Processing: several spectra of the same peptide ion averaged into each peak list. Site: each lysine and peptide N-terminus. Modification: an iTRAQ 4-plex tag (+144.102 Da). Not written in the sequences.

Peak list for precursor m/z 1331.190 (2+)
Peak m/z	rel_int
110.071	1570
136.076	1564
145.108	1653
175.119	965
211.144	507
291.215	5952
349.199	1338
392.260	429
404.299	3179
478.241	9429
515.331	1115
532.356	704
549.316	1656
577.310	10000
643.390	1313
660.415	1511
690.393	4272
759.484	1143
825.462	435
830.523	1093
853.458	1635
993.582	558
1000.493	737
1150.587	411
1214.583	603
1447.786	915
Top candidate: GFEVIYM[+15.9949]VDPIDEYAVQQLK (0.99)
PTMs: oxidation on M7; Calculated mass: 2660.3651 Da; Bond coverage: 14 of 19
Fragment annotation:
mz,ion
136.076,imm(Y)
145.108,tag ion
211.144,internal-PI
291.215,y1+
349.199,b2+
404.299,y2+
478.241,b3+
515.331,y3-NH3+
532.356,y3+
549.316,a4+
577.310,b4+
643.390,y4-NH3+
660.415,y4+
690.393,b5+
759.484,y5+
825.462,a6+
830.523,y6+
853.458,b6+
993.582,y7+
1000.493,b7+
1150.587,b9-CH4SO+
1214.583,b9+
1447.786,y11+

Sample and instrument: Origin (species): Plasmodium falciparum. These are HCD spectra.